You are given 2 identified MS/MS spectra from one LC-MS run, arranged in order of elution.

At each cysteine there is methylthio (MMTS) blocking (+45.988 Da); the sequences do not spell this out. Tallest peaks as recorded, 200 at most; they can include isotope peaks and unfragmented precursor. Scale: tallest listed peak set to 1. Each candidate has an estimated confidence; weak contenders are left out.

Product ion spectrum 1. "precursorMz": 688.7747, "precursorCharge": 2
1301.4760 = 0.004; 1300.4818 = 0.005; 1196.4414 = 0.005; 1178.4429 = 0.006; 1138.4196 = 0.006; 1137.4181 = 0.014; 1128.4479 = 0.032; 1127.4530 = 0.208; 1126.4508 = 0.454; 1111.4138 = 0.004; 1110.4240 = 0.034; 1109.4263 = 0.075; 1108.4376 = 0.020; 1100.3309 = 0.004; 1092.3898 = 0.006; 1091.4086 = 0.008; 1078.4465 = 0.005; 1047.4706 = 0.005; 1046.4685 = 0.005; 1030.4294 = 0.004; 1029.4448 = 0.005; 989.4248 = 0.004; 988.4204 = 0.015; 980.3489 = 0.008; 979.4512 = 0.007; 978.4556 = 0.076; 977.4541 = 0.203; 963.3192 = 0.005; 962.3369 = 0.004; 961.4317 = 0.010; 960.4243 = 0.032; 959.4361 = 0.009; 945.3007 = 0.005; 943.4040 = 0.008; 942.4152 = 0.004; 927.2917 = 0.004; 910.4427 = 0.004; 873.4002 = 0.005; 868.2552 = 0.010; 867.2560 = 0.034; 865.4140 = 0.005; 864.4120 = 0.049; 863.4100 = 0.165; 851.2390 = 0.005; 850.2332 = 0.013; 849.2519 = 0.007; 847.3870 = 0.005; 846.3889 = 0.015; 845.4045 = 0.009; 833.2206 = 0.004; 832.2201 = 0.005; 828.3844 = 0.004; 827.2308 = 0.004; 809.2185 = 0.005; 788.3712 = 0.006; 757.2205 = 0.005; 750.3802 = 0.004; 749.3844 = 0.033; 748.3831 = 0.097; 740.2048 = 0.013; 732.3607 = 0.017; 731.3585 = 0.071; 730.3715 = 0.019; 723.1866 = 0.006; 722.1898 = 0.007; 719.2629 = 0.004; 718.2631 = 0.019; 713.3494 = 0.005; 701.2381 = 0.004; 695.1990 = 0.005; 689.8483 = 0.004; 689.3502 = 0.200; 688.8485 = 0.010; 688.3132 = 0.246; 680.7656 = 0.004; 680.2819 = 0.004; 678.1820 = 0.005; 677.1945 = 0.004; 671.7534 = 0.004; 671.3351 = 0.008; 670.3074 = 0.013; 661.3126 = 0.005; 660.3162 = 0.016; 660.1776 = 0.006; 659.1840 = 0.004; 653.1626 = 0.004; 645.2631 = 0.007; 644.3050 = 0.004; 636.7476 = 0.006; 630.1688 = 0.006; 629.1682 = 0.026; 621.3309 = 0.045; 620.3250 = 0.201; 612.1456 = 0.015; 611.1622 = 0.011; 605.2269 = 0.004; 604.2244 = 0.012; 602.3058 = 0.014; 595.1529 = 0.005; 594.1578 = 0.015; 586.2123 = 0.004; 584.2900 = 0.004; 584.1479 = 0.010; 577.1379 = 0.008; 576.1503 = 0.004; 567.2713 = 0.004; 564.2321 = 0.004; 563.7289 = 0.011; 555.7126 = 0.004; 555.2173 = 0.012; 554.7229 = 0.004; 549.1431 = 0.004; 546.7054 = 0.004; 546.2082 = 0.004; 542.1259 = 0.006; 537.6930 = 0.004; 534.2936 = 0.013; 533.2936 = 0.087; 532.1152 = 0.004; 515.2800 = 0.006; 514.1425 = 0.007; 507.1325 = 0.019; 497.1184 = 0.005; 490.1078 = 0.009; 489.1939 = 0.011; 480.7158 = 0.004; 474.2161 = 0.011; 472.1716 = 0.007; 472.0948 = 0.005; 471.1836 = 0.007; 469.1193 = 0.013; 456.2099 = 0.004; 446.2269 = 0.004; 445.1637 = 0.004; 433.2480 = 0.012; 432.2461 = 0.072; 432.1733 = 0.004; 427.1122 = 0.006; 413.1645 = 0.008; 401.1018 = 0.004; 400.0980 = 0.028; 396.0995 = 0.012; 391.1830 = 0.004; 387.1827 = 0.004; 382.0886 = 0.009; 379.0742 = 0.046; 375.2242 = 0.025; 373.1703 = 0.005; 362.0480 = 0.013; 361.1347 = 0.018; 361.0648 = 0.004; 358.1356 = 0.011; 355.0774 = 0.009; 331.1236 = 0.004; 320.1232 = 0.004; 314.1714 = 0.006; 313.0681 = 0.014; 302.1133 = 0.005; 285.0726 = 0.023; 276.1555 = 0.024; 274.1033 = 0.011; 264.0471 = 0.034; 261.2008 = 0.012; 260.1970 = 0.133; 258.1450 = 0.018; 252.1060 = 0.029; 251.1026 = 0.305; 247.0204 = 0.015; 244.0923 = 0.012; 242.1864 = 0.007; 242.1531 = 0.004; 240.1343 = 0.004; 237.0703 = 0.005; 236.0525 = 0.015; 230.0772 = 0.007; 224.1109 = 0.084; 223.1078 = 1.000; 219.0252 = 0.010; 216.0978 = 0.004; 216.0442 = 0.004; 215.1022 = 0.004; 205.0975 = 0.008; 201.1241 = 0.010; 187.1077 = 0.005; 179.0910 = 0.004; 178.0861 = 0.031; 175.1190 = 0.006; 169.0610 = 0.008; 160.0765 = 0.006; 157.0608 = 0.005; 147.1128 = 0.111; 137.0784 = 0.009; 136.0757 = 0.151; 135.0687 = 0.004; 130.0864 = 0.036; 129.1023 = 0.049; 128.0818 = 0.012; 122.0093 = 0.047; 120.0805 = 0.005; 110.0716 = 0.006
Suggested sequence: SYCNDQSTGDIK
Estimated confidence: 99%
Theoretical neutral mass: 1375.5384 Da | Share of listed intensity explained: 77% | Backbone bonds with an ion: 11 of 11
Peak identities: 129.1023 y1-H2O, 130.0864 y1-NH3, 136.0757 immonium Y, 137.0784 immonium Y M+1, 147.1128 y1, 216.0978 internal QS, 223.1078 a2, 224.1109 a2 M+1, 230.0772 internal ND, 236.0525 internal CN-CO, 242.1864 y2-H2O, 244.0923 internal DQ, 251.1026 b2, 252.1060 b2 M+1, 260.1970 y2, 261.2008 y2 M+1, 264.0471 internal CN, 274.1033 internal TGD, 285.0726 internal YC-CO, 313.0681 internal YC, 331.1236 internal DQS, 358.1356 internal NDQ, 361.1347 internal STGD, 375.2242 y3, 379.0742 internal CND, 382.0886 b3-H2O, 400.0980 b3, 401.1018 b3 M+1, 427.1122 internal YCN, 432.1733 internal DQST, 432.2461 y4, 433.2480 y4 M+1, 480.7158 y9-NH3 2+, 497.1184 b4-NH3, 507.1325 internal CNDQ, 514.1425 b4, 515.2800 y5-H2O, 533.2936 y5, 534.2936 y5 M+1, 554.7229 y10-H2O 2+, 555.2173 y10-NH3 2+, 563.7289 y10 2+, 564.2321 y10 2+ M+1, 611.1622 b5-H2O, 612.1456 b5-NH3, 620.3250 y6, 621.3309 y6 M+1, 629.1682 b5, 630.1688 b5 M+1, 636.7476 y11-NH3 2+, 645.2631 y11 2+, 730.3715 y7-H2O, 731.3585 y7-NH3, 732.3607 y7-NH3 M+1, 740.2048 b6-NH3, 748.3831 y7, 749.3844 y7 M+1, 827.2308 b7-NH3, 845.4045 y8-H2O, 846.3889 y8-NH3, 847.3870 y8-NH3 M+1, 863.4100 y8, 864.4120 y8 M+1, 865.4140 y8 M+2, 927.2917 b8-H2O, 945.3007 b8, 959.4361 y9-H2O, 960.4243 y9-NH3, 961.4317 y9-NH3 M+1, 977.4541 y9, 978.4556 y9 M+1, 979.4512 y9 M+2, 1100.3309 b10-NH3, 1108.4376 y10-H2O, 1109.4263 y10-NH3, 1110.4240 y10-NH3 M+1, 1126.4508 y10, 1127.4530 y10 M+1, 1128.4479 y10 M+2

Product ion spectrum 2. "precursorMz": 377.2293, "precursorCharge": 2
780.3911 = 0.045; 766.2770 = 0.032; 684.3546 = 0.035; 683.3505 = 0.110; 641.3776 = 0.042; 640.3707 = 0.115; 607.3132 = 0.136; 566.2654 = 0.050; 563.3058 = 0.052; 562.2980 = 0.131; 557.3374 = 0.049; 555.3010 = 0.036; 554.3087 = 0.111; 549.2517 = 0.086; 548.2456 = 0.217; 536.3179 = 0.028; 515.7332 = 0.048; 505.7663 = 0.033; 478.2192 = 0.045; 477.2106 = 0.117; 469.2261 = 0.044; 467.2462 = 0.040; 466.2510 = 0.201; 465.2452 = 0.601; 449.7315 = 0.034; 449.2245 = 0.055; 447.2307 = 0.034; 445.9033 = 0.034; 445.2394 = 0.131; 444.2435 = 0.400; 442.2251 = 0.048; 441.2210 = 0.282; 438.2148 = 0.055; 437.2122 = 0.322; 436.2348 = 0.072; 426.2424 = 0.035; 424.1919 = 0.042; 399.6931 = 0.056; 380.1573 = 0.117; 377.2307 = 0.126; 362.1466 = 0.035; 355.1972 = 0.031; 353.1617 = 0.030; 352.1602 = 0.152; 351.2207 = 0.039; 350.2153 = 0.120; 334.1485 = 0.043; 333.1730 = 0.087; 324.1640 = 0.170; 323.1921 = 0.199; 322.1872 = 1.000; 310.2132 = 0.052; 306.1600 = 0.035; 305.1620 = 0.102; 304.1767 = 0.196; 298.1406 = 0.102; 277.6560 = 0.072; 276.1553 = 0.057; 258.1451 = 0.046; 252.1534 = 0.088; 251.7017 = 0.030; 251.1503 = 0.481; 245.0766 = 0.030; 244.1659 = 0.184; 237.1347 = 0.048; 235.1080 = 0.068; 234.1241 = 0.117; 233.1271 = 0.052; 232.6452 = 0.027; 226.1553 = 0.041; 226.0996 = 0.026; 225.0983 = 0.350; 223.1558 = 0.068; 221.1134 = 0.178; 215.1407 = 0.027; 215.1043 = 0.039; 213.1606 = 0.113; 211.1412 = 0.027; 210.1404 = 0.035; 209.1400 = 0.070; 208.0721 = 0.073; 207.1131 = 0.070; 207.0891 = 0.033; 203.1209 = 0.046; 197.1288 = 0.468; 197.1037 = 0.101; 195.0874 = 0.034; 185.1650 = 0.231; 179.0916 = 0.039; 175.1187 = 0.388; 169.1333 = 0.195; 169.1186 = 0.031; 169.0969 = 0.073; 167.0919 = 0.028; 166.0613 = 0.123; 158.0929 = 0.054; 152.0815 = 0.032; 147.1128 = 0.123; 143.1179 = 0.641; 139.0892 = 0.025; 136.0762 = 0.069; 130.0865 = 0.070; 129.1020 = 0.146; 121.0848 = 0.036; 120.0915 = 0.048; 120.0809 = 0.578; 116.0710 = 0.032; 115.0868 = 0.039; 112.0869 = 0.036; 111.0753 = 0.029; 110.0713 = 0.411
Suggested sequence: LVPAEPK
Estimated confidence: 90%
Theoretical neutral mass: 752.4432 Da | Share of listed intensity explained: 13% | Backbone bonds with an ion: 5 of 6
Peak identities: 129.1020 y1-H2O, 130.0865 y1-NH3, 147.1128 y1, 185.1650 a2, 213.1606 b2, 226.1553 y2-H2O, 244.1659 y2, 310.2132 b3, 355.1972 y3-H2O, 377.2307 parent 2+, 444.2435 y4, 640.3707 y6, 641.3776 y6 M+1

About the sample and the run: Sample organism: Rattus norvegicus. Experimental condition: strain: BXH6 recombinant inbred; material: liver; genotype: wild type. Proteins were proteolysed with trypsin. Fragmentation was carried out by HCD, with Orbitrap Exploris 480 as the instrument.